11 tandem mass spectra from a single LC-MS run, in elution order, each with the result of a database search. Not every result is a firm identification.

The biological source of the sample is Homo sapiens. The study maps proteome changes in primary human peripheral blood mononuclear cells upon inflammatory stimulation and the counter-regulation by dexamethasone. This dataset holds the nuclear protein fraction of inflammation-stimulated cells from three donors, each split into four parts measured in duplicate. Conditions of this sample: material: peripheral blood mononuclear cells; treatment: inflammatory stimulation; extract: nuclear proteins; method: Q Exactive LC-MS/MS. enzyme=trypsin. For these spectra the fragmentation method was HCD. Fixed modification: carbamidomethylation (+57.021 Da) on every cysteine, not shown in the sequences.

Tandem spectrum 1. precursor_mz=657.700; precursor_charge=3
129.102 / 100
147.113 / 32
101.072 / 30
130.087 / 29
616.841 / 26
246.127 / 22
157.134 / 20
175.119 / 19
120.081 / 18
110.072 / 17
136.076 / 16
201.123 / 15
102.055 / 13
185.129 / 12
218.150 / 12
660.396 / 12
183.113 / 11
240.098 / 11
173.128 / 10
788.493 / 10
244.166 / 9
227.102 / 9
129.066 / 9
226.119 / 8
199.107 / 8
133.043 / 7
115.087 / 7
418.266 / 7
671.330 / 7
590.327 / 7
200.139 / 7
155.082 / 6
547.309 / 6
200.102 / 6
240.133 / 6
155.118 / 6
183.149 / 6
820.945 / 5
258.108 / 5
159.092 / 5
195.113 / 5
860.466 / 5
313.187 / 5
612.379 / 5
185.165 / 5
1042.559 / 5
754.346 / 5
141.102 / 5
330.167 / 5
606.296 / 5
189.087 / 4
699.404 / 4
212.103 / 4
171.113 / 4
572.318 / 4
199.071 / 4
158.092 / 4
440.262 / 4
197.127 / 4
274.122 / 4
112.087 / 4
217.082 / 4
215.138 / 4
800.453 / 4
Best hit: LAQQEKQEQVKIESLAK isolated at M+1
ID confidence: low
Could also be: LAQQEKQ[Deamidated]EQVKIESLAK - very low; LAQQEKQEQ[Deamidated]VKIESLAK - very low; LAQQ[Deamidated]EKQEQVKIESLAK - very low
Matched peaks (top candidate):
101.072	imm Q
102.055	imm E
129.102	y1-H2O
130.087	y1-NH3
147.113	y1
157.134	a2
185.129	b2
200.139	y2-H2O
201.123	y2-NH3
218.150	y2
313.187	b3
330.167	IES internal
418.266	y4
547.309	y5
660.396	y6
788.493	y7
820.945	y14-NH3++

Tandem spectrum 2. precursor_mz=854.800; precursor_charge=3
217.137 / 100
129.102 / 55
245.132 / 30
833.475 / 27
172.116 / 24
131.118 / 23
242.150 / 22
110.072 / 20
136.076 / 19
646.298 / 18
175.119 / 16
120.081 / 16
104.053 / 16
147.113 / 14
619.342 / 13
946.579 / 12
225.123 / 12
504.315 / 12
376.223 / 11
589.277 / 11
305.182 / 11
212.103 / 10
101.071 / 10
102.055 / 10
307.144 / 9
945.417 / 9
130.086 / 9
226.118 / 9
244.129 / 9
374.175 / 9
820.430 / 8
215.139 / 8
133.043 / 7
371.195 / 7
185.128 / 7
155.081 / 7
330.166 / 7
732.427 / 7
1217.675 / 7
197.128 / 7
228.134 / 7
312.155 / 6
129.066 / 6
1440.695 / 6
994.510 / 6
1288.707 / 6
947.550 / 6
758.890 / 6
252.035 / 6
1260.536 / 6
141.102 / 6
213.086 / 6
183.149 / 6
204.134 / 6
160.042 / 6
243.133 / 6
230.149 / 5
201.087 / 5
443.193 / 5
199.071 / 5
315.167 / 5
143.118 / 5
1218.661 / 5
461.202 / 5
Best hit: MIESLTKDKVQAGDVITIDKATGK isolated at M+1
ID confidence: high
Could also be: none close
Matched peaks:
101.071	imm Q
102.055	imm E
104.053	imm M
129.102	y1-H2O
130.086	y1-NH3
147.113	y1
204.134	y2
217.137	a2
245.132	b2
305.182	y3
312.155	IES-H2O internal
315.167	DKA internal
330.166	IES internal
374.175	b3
376.223	y4
443.193	b4-H2O
461.202	b4
504.315	y5
619.342	y6
732.427	y7
758.890	b14++
833.475	y8
1217.675	y12
1288.707	y13

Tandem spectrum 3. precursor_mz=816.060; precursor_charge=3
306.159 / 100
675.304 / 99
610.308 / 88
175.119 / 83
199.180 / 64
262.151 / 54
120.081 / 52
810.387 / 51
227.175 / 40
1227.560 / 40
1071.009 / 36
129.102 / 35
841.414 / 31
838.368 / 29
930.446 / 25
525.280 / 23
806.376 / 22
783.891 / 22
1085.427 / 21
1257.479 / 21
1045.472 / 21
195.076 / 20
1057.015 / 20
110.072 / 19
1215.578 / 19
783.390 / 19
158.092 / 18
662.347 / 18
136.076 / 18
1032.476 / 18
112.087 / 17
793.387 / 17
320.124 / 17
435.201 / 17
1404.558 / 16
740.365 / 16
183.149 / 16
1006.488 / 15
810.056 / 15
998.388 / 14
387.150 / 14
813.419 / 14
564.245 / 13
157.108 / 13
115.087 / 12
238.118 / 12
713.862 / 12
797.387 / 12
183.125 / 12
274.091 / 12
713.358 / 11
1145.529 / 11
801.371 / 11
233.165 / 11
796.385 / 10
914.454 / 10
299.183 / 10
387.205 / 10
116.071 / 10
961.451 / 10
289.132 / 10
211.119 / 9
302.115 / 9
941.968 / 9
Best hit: RAAPEASGTPSSDAVSRLEEEMR
ID confidence: very high
Could also be: none close
Matched peaks:
112.087	imm R-NH3
157.108	y1-H2O
158.092	y1-NH3
175.119	y1
211.119	b2-NH3
289.132	y2-NH3
299.183	b3
306.159	y2
387.150	PSSD internal
435.201	y3
525.280	b5
564.245	y4
610.308	y10++
740.365	b8
806.376	y6
810.056	prec-H2O+++
810.387	prec-NH3+++
813.419	a9
841.414	b9
941.968	b19++
961.451	y18++
1006.488	b20++
1032.476	y8-NH3
1071.009	b21++
1145.529	y22++
1227.560	b13
Likely also present: ILFGDSCYPSNDSR, 2+, precursor 815.86. Ions: b2 227.175, y2 262.151, y6 675.304, y7 838.368, y9 1085.427, y11 1257.479, y12 1404.558

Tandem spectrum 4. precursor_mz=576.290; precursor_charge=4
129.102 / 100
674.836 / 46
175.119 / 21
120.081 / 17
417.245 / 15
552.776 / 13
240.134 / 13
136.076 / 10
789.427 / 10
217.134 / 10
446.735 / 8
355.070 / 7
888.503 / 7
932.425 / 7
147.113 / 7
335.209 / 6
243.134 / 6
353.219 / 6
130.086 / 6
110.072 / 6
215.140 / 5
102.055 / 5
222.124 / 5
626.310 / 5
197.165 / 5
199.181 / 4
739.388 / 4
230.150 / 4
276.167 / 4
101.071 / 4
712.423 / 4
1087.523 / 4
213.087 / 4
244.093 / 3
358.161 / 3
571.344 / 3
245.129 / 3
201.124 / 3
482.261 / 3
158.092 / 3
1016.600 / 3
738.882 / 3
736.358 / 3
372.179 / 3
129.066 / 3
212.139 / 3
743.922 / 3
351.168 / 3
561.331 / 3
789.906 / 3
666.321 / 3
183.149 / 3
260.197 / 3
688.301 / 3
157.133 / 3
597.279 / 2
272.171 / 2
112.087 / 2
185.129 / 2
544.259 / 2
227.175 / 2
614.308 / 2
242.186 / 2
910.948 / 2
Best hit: [Gln->pyro-Glu]-QKLEDQTKPFPDRFGDLER
ID confidence: very high
Could also be: none close
Matched peaks:
101.071	imm Q
102.055	imm E
112.087	imm R-NH3
120.081	imm F
158.092	y1-NH3
175.119	y1
212.139	a2
222.124	b2-H2O
240.134	b2
335.209	b3-H2O
353.219	b3
358.161	LED internal
417.245	y3
446.735	y7++
482.261	b4
544.259	y9-NH3++
552.776	y9++
626.310	y10++
666.321	y11-NH3++
674.836	y11++
688.301	PDRFGD internal
736.358	y6
738.882	y12++
739.388	y12++ isotope
910.948	y15++
1087.523	y9-NH3

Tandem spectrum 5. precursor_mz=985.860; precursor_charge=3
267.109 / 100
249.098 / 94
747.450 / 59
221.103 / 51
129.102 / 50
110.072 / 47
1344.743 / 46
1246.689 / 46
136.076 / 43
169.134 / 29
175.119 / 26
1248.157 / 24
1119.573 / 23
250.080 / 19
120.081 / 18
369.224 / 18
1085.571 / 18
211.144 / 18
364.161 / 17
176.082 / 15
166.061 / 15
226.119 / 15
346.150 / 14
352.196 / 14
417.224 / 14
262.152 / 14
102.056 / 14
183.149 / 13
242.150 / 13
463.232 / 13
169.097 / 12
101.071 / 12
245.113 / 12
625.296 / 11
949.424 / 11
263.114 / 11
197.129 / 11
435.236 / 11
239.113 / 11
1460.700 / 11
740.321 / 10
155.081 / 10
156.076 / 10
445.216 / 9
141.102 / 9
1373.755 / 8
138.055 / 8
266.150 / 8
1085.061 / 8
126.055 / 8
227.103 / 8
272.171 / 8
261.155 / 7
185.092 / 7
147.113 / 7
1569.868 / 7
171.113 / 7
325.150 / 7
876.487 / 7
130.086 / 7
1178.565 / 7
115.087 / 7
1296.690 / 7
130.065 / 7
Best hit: EHPVPLLPIRQTLPEDNEEPPALPPR isolated at M+1
ID confidence: high
Could also be: none close
Matched peaks:
101.071	imm Q
102.056	a1
110.072	imm H
141.102	PA-CO internal
169.097	PA internal
169.134	PV-CO internal
175.119	y1
183.149	PL-CO internal
197.129	PV internal
211.144	PL internal
227.103	PE internal
239.113	a2
249.098	b2-H2O
266.150	PPA internal
267.109	b2
272.171	y2
346.150	b3-H2O
352.196	y3-NH3
364.161	b3
369.224	y3
435.236	a4
445.216	b4-H2O
463.232	b4
747.450	y7
876.487	y8
1085.061	y19++
1085.571	y19++ isotope
1119.573	y10
1246.689	y22++
1344.743	y24++
1460.700	y13

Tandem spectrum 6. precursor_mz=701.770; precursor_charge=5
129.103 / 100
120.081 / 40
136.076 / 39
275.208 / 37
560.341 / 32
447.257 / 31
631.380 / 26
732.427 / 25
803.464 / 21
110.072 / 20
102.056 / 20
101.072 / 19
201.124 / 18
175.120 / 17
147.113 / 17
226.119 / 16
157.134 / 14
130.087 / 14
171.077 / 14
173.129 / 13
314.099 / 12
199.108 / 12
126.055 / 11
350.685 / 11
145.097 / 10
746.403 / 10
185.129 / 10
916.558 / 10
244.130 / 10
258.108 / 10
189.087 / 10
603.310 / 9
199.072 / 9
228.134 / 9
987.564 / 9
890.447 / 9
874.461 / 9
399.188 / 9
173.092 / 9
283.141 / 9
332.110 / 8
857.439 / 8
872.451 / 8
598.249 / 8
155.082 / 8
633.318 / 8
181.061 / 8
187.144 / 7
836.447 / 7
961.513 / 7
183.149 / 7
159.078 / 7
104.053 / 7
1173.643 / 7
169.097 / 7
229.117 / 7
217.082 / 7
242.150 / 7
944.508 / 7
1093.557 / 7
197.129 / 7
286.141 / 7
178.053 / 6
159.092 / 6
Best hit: ESDLNGAQIKLREYEAALN[Deamidated]SKDAALATALGDKK
ID confidence: moderate
Could also be: ESDLN[Deamidated]GAQIKLREYEAALNSKDAALATALGDKK - very low; ESDLNGAQ[Deamidated]IKLREYEAALNSKDAALATALGDKK - very low
The doubt is over which residue is modified.
Matched peaks (top candidate):
101.072	imm Q
102.056	a1
129.103	y1-H2O
130.087	y1-NH3
136.076	imm Y
147.113	y1
189.087	a2
199.072	b2-H2O
217.082	b2
226.119	ATA-H2O internal
242.150	ALG internal
244.130	ATA internal
258.108	DAA internal
275.208	y2
286.141	LGD internal
314.099	b3-H2O
332.110	b3
447.257	y4
560.341	y5
598.249	b6-H2O
631.380	y6
732.427	y7
803.464	y8
944.508	y19++
1173.643	y12

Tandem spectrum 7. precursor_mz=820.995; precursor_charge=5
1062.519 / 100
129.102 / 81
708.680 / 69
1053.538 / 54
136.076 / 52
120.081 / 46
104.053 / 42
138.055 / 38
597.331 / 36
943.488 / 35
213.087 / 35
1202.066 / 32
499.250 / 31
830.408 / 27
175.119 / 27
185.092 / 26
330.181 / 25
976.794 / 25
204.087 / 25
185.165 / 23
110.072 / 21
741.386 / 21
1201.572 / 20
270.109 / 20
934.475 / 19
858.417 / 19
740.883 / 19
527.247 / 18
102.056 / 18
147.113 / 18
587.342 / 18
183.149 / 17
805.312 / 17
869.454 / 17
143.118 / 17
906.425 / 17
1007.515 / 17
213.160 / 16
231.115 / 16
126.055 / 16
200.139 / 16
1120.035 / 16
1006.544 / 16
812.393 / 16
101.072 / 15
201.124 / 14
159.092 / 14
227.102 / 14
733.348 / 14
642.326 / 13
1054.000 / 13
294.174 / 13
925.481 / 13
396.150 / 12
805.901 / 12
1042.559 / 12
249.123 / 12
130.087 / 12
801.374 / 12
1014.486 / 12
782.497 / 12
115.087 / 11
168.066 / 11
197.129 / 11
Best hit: VLECLASGIVMPDGSGIYDPCEKEATDAIGHLDRQQR
ID confidence: high
Could also be: none close
Matched peaks:
101.072	imm Q
102.056	imm E
104.053	imm M
110.072	imm H
136.076	imm Y
175.119	y1
185.092	PD-CO internal
185.165	a2
213.087	PD internal
213.160	b2
231.115	VM internal
270.109	PDG internal
294.174	y4++
527.247	PDGSGI internal
587.342	y4
597.331	y10++
708.680	y18+++
740.883	y13++
741.386	y13++ isotope
801.374	y20+++
812.393	b8-H2O
830.408	b8
869.454	y15++
925.481	b9-H2O
943.488	b9
976.794	y26+++
1042.559	b10
1054.000	y18-NH3++
1062.519	y18++
1120.035	y19++
1201.572	y20++
1202.066	y20++ isotope

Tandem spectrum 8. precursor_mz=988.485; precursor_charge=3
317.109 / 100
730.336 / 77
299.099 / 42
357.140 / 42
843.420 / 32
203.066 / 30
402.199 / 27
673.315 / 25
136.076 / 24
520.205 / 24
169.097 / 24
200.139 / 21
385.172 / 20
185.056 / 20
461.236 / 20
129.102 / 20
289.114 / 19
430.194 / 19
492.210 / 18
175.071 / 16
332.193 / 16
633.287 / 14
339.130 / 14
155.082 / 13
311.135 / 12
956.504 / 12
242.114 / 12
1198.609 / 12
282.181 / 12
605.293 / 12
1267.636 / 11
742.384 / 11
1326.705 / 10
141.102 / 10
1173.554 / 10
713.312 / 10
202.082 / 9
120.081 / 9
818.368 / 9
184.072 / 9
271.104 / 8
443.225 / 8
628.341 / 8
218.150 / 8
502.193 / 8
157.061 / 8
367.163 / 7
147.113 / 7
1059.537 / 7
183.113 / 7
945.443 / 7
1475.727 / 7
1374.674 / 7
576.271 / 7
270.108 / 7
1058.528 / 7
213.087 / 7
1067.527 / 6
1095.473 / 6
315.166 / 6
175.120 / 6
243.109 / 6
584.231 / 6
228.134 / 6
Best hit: DSNIPGSDYINANYIKNQLLGPDENAK
ID confidence: very high
Could also be: none close
Matched peaks:
129.102	y1-H2O
136.076	imm Y
147.113	y1
155.082	PG internal
175.071	a2
184.072	SN-H2O internal
185.056	b2-H2O
200.139	y2-H2O
202.082	SN internal
203.066	b2
213.087	PD internal
218.150	y2
228.134	NI internal
242.114	PGS internal
243.109	NQ internal
270.108	GPD internal
289.114	a3
299.099	b3-H2O
315.166	y3-NH3
317.109	b3
332.193	y3
357.140	PGSD internal
402.199	a4
430.194	b4
443.225	y4-H2O
461.236	y4
520.205	PGSDY internal
633.287	PGSDYI internal
673.315	y6
713.312	y7-NH3
730.336	y7
843.420	y8
956.504	y9
1198.609	y11
1267.636	y23++
1326.705	y12

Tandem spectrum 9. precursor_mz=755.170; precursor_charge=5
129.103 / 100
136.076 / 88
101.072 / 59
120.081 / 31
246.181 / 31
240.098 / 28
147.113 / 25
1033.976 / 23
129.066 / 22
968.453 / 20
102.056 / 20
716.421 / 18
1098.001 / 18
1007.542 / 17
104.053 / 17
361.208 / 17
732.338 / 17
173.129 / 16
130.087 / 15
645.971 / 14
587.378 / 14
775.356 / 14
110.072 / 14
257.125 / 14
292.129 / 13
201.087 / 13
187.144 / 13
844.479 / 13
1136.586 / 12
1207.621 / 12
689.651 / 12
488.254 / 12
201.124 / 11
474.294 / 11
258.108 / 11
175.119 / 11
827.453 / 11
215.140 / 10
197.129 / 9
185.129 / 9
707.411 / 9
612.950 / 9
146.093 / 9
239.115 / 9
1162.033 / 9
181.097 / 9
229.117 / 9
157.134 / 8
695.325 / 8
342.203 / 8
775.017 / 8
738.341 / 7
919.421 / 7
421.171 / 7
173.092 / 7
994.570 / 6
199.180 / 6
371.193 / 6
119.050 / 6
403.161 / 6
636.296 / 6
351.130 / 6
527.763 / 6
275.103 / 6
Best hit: KMLDAKEQEMTEMRDVMQQQLAEYQELLDVK isolated at M+1
ID confidence: high
Could also be: none close
Matched peaks:
101.072	imm Q
102.056	imm E
104.053	imm M
129.103	y1-H2O
130.087	y1-NH3
136.076	imm Y
147.113	y1
157.134	LA-CO internal
173.092	AE-CO internal
185.129	LA internal
201.087	AE internal
201.124	LD-CO internal
229.117	LD internal
240.098	EQ-H2O internal
246.181	y2
257.125	QQ internal
258.108	EQ internal
292.129	YQ internal
342.203	LLD internal
361.208	y3
371.193	QEL internal
403.161	EYQ-H2O internal
421.171	EYQ internal
474.294	y4
488.254	b4
587.378	y5
612.950	b15+++
645.971	b16+++
689.651	b17+++
716.421	y6
732.338	b18+++
775.017	b19+++
775.356	b19+++ isotope
827.453	y7-NH3
844.479	y7
968.453	b16++
1007.542	y8
1033.976	b17++
1098.001	b18++
1136.586	y9
1162.033	b19++
1207.621	y10

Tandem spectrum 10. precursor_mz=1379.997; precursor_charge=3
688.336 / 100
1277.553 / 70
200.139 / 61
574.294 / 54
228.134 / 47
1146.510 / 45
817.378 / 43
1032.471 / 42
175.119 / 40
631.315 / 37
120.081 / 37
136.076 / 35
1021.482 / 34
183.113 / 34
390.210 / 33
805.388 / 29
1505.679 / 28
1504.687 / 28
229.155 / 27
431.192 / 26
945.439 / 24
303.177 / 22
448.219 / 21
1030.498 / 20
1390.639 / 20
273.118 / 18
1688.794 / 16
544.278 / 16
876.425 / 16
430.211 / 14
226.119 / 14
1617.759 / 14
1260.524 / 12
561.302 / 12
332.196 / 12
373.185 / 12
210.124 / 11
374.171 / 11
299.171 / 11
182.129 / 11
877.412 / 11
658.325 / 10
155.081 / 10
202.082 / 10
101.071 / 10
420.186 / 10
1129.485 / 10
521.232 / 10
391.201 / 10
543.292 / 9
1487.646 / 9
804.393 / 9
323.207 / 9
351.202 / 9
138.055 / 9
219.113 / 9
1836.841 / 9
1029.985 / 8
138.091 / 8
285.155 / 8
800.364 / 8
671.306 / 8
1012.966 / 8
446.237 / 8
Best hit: QVYGLNFASKEEATTFSNAMLFALNIMNSQEGGPSSQR
ID confidence: very high
Could also be: none close
Matched peaks:
101.071	a1
120.081	imm F
136.076	imm Y
155.081	GP internal
175.119	y1
200.139	a2
202.082	SN internal
210.124	b2-H2O
219.113	FA internal
228.134	b2
273.118	SNA internal
285.155	GLN internal
299.171	ALN internal
303.177	y2
332.196	LFA internal
373.185	b3-H2O
374.171	b3-NH3
390.210	y3
391.201	b3
420.186	NFAS internal
430.211	b4-H2O
431.192	b4-NH3
446.237	LNFA internal
448.219	b4
543.292	b5-H2O
544.278	b5-NH3
561.302	b5
574.294	y5
631.315	y6
658.325	b6-NH3
671.306	y7-NH3
688.336	y7
805.388	b7-NH3
817.378	y8
876.425	b8-NH3
945.439	y9
1021.482	b19-NH3++
1029.985	b19++
1032.471	y10
1129.485	y11-NH3
1146.510	y11
1260.524	y12-NH3
1277.553	y12
1390.639	y13
1487.646	y14-NH3
1504.687	y14
1505.679	y14 isotope
1617.759	y15
1688.794	y16

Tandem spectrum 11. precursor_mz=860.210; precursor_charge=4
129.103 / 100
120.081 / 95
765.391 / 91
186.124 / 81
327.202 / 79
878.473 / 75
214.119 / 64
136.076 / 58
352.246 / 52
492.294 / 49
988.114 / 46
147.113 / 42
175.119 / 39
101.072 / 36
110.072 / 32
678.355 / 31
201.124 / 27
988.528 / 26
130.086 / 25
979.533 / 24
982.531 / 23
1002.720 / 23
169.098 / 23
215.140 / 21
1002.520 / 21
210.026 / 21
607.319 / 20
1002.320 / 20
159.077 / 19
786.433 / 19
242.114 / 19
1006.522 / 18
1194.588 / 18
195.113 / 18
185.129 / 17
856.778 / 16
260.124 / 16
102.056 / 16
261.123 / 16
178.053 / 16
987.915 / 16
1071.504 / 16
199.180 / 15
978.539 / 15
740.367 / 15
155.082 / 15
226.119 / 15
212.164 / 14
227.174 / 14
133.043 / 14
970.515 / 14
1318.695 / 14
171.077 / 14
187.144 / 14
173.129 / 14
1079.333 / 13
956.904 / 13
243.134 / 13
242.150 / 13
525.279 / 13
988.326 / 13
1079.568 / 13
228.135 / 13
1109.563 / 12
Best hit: NVLITSALPYVNNVPHLGN[Deamidated]IIGCVLSADVFAR
ID confidence: moderate
Could also be: NVLITSALPYVNN[Deamidated]VPHLGNIIGCVLSADVFAR - very low; NVLITSALPYVN[Deamidated]NVPHLGNIIGCVLSADVFAR - very low
The doubt is over which residue is modified.
Matched peaks (top candidate):
110.072	imm H
120.081	imm F
133.043	imm C(cam)
136.076	imm Y
159.077	SA internal
173.129	LS-CO internal
175.119	y1
185.129	AL internal
186.124	a2
187.144	IT-CO internal
199.180	LI-CO internal
201.124	LS internal
214.119	b2
215.140	IT internal
227.174	LI internal
242.114	TSA-H2O internal
260.124	TSA internal
261.123	PY internal
327.202	b3
492.294	y4
607.319	y5
678.355	y6
765.391	y7
878.473	y8
970.515	y18++
1194.588	y11